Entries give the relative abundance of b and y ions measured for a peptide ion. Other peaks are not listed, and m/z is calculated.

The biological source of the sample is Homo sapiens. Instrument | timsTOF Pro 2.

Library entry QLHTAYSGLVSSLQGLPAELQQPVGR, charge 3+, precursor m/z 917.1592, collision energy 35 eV
[379.209, 32] [b3]
[428.262, 57] [y4]
[535.785, 36] [b10 2+]
[547.801, 100] [y10 2+]
[551.294, 24] [b5]
[556.320, 47] [y5]
[632.854, 58] [y12 2+]
[679.359, 67] [b13 2+]
[684.379, 17] [y6]
[743.388, 39] [b14 2+]
[771.899, 57] [b15 2+]
[828.441, 63] [b16 2+]
[840.457, 42] [y16 2+]
[926.505, 31] [y8]
[971.495, 18] [b9]
[977.007, 46] [b19 2+]
[1070.563, 18] [b10]
[1094.595, 43] [y10]
[1161.608, 43] [b22 2+]
[1259.669, 9] [b24 2+]
[1264.701, 21] [y12]

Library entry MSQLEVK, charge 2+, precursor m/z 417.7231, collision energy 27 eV
[246.181, 49] [y2]
[347.138, 57] [b3]
[375.224, 50] [y3]
[460.222, 44] [b4]
[488.308, 72] [y4]
[589.265, 25] [b5]
[616.366, 98] [y5]
[703.398, 100] [y6]

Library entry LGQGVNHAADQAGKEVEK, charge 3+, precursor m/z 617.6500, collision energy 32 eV
[641.823, 88] [y12 2+]
[689.383, 30] [y6]
[706.363, 35] [b7]
[738.863, 77] [b15 2+]
[760.420, 42] [y7]
[776.889, 60] [y15 2+]
[777.400, 100] [b8]
[840.919, 61] [y16 2+]
[869.429, 37] [y17 2+]
[963.464, 56] [b10]
[1003.505, 34] [y9]
[1074.543, 64] [y10]
[1145.580, 44] [y11]

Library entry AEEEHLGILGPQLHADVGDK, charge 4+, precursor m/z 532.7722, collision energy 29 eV
[319.161, 16] [y3]
[418.230, 50] [y4]
[427.722, 43] [y8 2+]
[459.172, 19] [b4]
[491.751, 49] [y9 2+]
[533.257, 58] [y5]
[540.278, 100] [y10 2+]
[568.788, 59] [y11 2+]
[596.231, 6] [b5]
[604.294, 17] [y6]
[625.330, 56] [y12 2+]
[637.822, 40] [b12 2+]
[681.872, 43] [y13 2+]
[709.315, 19] [b6]
[710.383, 54] [y14 2+]
[741.353, 49] [y7]
[762.894, 25] [b14 2+]
[766.337, 47] [b7]
[766.925, 17] [y15 2+]
[835.455, 36] [y16 2+]
[854.437, 37] [y8]
[879.421, 38] [b8]
[899.976, 36] [y17 2+]
[982.495, 6] [y9]
[1049.526, 13] [b10]
[1079.548, 36] [y10]
[1136.569, 25] [y11]
[1249.654, 12] [y12]

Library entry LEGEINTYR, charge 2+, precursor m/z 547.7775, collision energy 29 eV
[439.230, 31] [y3]
[542.282, 31] [b5]
[553.273, 100] [y4]
[666.357, 92] [y5]
[757.373, 79] [b7]
[795.400, 50] [y6]
[852.421, 96] [y7]
[981.464, 58] [y8]

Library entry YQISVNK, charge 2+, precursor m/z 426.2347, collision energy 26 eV
[261.156, 17] [y2]
[292.129, 5] [b2]
[360.224, 31] [y3]
[405.213, 33] [b3]
[447.256, 56] [y4]
[492.245, 29] [b4]
[560.340, 100] [y5]
[591.314, 5] [b5]
[688.399, 27] [y6]
[705.357, 26] [b6]

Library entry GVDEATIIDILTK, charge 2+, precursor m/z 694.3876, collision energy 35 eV
[272.124, 53] [b3]
[361.245, 40] [y3]
[401.167, 48] [b4]
[472.204, 59] [b5]
[589.356, 100] [y5]
[686.336, 41] [b7]
[702.440, 45] [y6]
[815.524, 51] [y7]
[916.571, 39] [y8]
[987.608, 55] [y9]
[1027.531, 44] [b10]
[1116.651, 47] [y10]
[1231.678, 40] [y11]
[1241.662, 64] [b12]

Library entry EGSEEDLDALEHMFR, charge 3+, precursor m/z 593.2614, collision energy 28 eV
[322.187, 17] [y2]
[452.229, 57] [y7 2+]
[453.228, 21] [y3]
[509.742, 100] [y8 2+]
[532.189, 24] [b5]
[566.284, 49] [y9 2+]
[590.287, 78] [y4]
[623.798, 40] [y10 2+]
[688.319, 49] [y11 2+]
[719.329, 47] [y5]
[752.840, 36] [y12 2+]
[760.300, 12] [b7]
[796.357, 27] [y13 2+]
[824.867, 37] [y14 2+]
[832.413, 14] [y6]
[903.451, 25] [y7]
[1018.477, 23] [y8]
[1059.448, 21] [b10]